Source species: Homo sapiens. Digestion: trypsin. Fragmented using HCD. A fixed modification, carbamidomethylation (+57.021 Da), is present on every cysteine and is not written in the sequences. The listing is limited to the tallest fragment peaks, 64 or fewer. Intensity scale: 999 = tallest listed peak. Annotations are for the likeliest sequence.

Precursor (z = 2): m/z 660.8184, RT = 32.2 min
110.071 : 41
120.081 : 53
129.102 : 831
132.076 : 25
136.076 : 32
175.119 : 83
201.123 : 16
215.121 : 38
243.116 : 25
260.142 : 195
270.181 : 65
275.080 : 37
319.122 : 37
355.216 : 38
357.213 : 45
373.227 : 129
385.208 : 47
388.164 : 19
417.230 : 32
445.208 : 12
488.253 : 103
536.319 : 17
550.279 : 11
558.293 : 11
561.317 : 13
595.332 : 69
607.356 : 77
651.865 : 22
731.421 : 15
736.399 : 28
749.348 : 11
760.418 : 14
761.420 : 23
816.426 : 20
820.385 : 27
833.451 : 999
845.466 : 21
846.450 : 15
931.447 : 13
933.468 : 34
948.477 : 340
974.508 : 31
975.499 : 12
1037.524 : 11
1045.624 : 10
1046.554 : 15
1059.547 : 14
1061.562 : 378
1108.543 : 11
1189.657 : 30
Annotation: y(1) +R (175.119) | y(4) +ILC (561.317) | y(6) +GI (731.421) | y(7) +N (845.466) | y(8) +E (974.508) | a(2) (319.122)
Interpretation: CWENGIILCR
Conf.: more likely than not
Runners-up: NCILADEMGLGK [less likely]
Observed mass: 1319.622 Da